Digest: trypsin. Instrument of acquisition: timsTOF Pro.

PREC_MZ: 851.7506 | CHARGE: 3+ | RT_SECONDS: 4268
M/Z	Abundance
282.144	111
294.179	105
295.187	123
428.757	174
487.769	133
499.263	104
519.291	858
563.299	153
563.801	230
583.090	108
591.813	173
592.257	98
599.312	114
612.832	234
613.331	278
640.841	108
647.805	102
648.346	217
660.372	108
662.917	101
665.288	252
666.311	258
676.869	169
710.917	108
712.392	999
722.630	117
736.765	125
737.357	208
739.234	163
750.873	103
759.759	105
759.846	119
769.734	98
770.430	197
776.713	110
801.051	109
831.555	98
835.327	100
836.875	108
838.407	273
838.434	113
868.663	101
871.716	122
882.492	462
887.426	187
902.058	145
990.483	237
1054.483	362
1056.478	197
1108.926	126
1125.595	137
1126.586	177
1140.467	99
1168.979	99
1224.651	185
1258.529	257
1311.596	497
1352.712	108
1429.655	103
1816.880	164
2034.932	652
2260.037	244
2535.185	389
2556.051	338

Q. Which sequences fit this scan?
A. DVDRIIGLDQVAGM(ox)SETAM(ox)PGAFK - 0.99

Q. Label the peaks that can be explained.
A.
712.392 → b6
519.291 → y5
2034.932 → b19
882.492 → b8
1054.483 → y10
613.331 → b11(2+) iso1
838.407 → y8
666.311 → y6
1258.529 → y12
665.288 → y13(2+)
2260.037 → b22
990.483 → y10-64
612.832 → b11(2+)
648.346 → b12(2+)
737.357 → y7
1224.651 → b11
676.869 → b13(2+)
1816.880 → b17
563.299 → b10(2+)
1125.595 → b10
599.312 → b5
1352.712 → b13
294.179 → y2
499.263 → b9(2+)
592.257 → y11-18(2+)

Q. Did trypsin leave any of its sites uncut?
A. Count: 1. Location: after R4.

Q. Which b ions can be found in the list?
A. b5, b6, b8, b9, b10, b11, b12, b13, b17, b19 and b22.